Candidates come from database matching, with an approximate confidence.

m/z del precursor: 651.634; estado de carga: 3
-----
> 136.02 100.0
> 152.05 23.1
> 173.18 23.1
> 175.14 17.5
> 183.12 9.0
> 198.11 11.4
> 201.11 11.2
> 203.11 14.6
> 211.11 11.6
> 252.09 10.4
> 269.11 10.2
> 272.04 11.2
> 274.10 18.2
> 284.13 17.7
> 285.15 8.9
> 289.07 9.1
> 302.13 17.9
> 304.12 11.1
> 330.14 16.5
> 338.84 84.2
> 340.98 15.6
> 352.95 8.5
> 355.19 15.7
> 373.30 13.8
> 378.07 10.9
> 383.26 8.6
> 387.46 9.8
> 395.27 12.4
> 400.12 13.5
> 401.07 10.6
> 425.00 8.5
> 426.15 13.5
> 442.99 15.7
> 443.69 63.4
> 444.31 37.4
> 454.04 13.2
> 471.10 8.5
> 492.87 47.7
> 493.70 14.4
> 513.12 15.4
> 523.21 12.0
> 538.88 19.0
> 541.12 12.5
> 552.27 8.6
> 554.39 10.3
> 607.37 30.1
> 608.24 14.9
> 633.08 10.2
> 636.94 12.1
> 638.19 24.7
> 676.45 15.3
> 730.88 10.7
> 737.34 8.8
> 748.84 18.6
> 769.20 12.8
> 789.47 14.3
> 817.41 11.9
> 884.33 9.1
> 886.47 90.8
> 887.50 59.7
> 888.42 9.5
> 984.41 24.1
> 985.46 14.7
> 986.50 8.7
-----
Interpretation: SDS(+79.97)QASLTVPLS(+79.97)PHVVR [60%] or SDSQAS(+79.97)LTVPLS(+79.97)PHVVR [25%] or SDSQASLT(+79.97)VPLS(+79.97)PHVVR [5%] or S(+79.97)DSQASLTVPLS(+79.97)PHVVR [5%]
The doubt is over which residue is modified.
From protein: Guanine nucleotide exchange protein SMCR8 (Smcr8, Q3UMB5)
Assigned peaks, taking the likeliest candidate:
y1	175.14
y2	274.10
y3	373.30
y5	607.37
y7	887.50
y8	984.41
y8++	492.87
b2	203.11
b7	769.20
y6-H3PO4	676.45
y6-H3PO4++	338.84
y7-H3PO4	789.47
y8-H3PO4++	443.69
b3-H3PO4	272.04
b4-H3PO4	400.12
b5-H3PO4	471.10
b6-H2O	638.19
a5 or b11-H3PO4++	541.12
y5 13C	608.24
y7 13C	888.42
y8 13C	985.46

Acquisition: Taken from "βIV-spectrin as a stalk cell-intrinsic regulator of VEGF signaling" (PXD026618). Source organism: Mus musculus. Sample details: material: endothelial cells; extract: phosphopeptide enrichment, TiO2. The data come from Orbitrap Fusion Lumos. MS2 resolution: low (0.5 m/z tolerance).